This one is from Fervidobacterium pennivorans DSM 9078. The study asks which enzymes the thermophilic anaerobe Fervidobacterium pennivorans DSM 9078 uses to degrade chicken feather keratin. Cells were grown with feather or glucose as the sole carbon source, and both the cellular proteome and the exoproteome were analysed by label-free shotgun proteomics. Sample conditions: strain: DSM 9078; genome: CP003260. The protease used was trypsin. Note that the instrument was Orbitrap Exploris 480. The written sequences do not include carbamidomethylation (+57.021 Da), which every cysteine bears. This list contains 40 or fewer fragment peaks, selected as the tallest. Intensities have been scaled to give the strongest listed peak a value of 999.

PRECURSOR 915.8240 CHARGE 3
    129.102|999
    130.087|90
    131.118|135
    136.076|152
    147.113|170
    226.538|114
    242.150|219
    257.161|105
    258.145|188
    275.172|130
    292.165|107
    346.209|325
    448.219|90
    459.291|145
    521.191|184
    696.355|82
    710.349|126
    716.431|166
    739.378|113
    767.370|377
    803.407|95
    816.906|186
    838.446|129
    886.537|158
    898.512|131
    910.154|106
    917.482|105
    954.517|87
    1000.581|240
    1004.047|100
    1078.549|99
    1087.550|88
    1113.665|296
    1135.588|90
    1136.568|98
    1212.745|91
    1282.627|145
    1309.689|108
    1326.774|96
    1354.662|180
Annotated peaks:
y1: 147.113
y2: 275.172
y3: 346.209
y4: 459.291
y7: 716.431
y9: 886.537
y10: 1000.581
y11: 1113.665
y13: 1326.774
y18^2+: 954.517
y19^2+: 1004.047
b2: 292.165
b6: 739.378
b7: 838.446
b11: 1282.627
b12^2+: 710.349
b13^2+: 767.370
b14^2+: 816.906
b20^2+: 1087.550
y1-H2O: 129.102
y1-NH3: 130.087
y2-H2O: 257.161
y2-NH3: 258.145
b20-H2O^2+: 1078.549
precursor-NH3^3+: 910.154
int SNFV: 448.219
imm Y: 136.076
First choice: KYSNFVVTVEDHNVLNGLGSLIAQK
Probability correct: 99%
Modifications: none
Formula: C123H197N33O38
Monoisotopic mass: 2744.4497 Da
Error: +0.2 ppm
Share of listed intensity explained: 75%
Bond coverage: 15 of 24
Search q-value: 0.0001
Residues the ladder does not order: K1-Y2, S3-V6, T8-D11, G17-L18, G19-S20